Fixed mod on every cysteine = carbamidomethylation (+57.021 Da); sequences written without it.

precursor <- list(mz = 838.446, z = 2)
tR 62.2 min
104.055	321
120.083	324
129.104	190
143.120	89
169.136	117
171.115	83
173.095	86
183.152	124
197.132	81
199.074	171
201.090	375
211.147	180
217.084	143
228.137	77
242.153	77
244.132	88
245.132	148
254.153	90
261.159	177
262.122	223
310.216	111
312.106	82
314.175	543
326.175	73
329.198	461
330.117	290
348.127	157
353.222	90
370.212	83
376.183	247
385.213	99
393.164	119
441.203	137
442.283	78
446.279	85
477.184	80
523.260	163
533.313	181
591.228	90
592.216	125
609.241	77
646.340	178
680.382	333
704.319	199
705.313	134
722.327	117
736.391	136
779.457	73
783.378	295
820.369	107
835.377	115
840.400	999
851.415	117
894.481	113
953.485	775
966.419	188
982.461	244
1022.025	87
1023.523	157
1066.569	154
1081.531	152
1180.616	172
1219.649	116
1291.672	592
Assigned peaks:
- imm(M), 104.055
- a2, 173.095
- b2, 201.090
- internal PLV, 310.216
- b3, 314.175
- y3, 329.198
- b4, 385.213
- y4, 442.283
- y11++, 646.340
- y6, 736.391
- y7, 851.415
- y8, 982.461
- y9, 1081.531
- y11, 1291.672
Top candidate: AELAPLVMDYMIPGR 0.99
PTMs: none | Calculated mass: 1674.8473 Da | Intensity explained: 29% | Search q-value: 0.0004 | Source protein: D-alanine--D-alanyl carrier protein ligase (dltA, A0A1D2LZF9) | Residues: 465-479 | Species: Brochothrix thermosphacta | Observed mass: 1674.877 Da | Stretches of unproven order: A1-E2, P5-L6, Y10-M11, P13-R15
Another precursor seems to contribute: ESMFNIIGPYFDGGK, charge 2, m/z 837.91; its peaks: b2 217.084, y3 261.159, b3 348.127, y5 523.260, b5 609.241, b6 722.327, y7 783.378, y8 840.400, y9 953.485, y10 1066.569, y11 1180.616

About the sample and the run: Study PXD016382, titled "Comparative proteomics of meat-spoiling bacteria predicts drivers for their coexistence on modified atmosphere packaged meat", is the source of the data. Sample conditions: material: bacterial cells; medium: meat simulation medium; time: exponential growth phase. Cleavage enzyme: trypsin. Fragmentation by HCD; spectra measured on Q Exactive HF-X.